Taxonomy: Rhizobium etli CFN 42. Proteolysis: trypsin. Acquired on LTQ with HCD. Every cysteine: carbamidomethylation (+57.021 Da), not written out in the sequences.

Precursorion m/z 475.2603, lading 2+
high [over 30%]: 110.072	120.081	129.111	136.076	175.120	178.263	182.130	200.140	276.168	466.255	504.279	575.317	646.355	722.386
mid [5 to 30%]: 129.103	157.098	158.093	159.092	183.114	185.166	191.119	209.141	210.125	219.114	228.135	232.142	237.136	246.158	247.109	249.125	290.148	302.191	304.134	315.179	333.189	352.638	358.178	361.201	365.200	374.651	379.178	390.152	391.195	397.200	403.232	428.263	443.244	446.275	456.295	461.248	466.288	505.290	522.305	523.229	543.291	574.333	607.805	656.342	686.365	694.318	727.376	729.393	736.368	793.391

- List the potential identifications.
  #1 QVFALDTR (high, 99%)

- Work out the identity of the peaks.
  120.081 = imm. F, 158.093 = y1-NH3, 175.120 = y1, 191.119 = int FA-CO, 200.140 = a2, 210.125 = b2-H2O, 219.114 = int FA, 228.135 = b2, 276.168 = y2, 358.178 = b3-NH3, 391.195 = y3, 466.255 = prec-H2O^2, 504.279 = y4, 575.317 = y5, 656.342 = b6-H2O, 722.386 = y6
Looks chimeric with: GVM[+15.9949]AELTGR (2+), giving 157.098 = b2, 232.142 = y2, 304.134 = b3, 333.189 = y3, 446.275 = y4, 646.355 = y6, 793.391 = y7